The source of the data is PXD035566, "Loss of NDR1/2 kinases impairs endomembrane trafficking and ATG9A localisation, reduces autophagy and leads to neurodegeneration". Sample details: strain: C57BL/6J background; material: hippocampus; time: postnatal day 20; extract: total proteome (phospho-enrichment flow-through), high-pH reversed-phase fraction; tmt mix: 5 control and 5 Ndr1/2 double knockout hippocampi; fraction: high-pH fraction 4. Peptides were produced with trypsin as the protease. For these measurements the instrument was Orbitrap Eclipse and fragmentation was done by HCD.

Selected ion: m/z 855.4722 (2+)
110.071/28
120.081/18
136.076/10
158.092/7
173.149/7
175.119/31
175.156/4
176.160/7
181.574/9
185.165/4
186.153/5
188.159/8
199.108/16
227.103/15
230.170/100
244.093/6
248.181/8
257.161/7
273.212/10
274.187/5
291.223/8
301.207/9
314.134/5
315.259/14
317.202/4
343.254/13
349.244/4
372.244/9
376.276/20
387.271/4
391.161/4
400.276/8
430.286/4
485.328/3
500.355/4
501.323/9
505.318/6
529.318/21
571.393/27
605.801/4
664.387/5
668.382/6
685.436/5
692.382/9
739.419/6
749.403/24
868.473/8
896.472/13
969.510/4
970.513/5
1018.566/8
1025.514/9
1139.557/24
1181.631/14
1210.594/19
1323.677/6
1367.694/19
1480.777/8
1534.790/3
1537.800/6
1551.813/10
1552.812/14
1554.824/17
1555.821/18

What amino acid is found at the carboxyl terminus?
R (arginine).

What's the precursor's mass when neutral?
The neutral mass is 1708.930 Da, from (m/z − 1.00728) × 2.

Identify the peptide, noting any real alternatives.
[+229.1629]-LGEYGFQ[+0.9840]NAILVR
How sure: 95%
Alternative assignments: n/a

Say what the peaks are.
tag ion 230.170; y1 175.119; y5 571.393; b5 749.403; b8 1139.557; b3 529.318; y12 1367.694; b9 1210.594; Imm-F 120.081; a1 315.259; y10 1181.631; b6 896.472; b1 343.254; Imm-Y 136.076; a3 501.323; b7 1025.514; b4 692.382; y9 1018.566; b2 400.276; a6 868.473; y2-NH3 257.161; y1-NH3 158.092; b10 1323.677; Q[+0.9840]N internal 244.093; y2 274.187; y6 685.436; a4 664.387; y4 500.355; FQ[+0.9840]N internal 391.161; y3 387.271